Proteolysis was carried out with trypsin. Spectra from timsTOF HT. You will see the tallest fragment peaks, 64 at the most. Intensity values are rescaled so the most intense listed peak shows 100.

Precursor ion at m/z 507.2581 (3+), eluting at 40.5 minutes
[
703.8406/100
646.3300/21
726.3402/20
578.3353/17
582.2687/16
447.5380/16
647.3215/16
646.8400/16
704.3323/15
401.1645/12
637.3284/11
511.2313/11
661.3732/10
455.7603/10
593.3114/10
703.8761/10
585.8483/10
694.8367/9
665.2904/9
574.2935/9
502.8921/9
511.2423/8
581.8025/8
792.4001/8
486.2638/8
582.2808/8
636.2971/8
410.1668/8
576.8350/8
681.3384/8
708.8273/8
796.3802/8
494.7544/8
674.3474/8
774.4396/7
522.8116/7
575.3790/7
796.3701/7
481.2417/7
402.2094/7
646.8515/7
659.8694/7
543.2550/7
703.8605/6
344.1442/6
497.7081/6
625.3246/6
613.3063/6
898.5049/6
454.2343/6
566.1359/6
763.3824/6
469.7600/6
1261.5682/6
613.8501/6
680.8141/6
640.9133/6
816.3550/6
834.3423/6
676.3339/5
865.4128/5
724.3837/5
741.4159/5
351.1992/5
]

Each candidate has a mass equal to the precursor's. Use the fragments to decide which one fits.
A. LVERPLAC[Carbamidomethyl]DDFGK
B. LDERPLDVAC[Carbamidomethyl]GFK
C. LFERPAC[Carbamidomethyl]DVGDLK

Answer: B

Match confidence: 99%
Matched peaks:
351.1992 y3
469.7600 b8++
494.7544 y9-H2O++
511.2313 y4
581.8025 y10++
582.2687 y5
593.3114 b5-H2O
637.3284 y11-H2O++
646.3300 y11++
681.3384 y6
694.8367 y12-H2O++
703.8406 y12++
796.3701 y7